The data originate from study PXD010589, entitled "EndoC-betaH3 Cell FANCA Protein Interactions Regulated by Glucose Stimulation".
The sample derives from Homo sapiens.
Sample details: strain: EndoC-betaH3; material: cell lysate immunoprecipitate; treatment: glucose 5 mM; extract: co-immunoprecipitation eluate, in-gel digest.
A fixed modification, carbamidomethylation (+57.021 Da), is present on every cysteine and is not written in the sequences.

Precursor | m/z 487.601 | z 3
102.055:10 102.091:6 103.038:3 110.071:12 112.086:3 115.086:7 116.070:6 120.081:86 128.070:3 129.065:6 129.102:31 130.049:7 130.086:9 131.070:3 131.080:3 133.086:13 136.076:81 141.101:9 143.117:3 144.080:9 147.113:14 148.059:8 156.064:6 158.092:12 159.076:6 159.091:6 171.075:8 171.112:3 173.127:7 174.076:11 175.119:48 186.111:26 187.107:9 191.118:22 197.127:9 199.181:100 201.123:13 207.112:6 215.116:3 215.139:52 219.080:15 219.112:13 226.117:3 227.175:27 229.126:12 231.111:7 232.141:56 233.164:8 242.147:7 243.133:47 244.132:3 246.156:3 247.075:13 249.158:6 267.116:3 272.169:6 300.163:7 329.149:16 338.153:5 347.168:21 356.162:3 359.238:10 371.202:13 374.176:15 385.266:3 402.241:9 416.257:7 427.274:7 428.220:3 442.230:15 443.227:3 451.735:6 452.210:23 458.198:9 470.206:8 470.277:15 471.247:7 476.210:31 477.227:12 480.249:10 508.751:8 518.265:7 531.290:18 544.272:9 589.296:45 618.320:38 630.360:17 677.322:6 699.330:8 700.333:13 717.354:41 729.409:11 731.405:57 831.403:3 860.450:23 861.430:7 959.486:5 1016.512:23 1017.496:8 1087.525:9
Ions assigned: -
Peptide candidates: unidentified
Precursor neutral mass: 1459.781 Da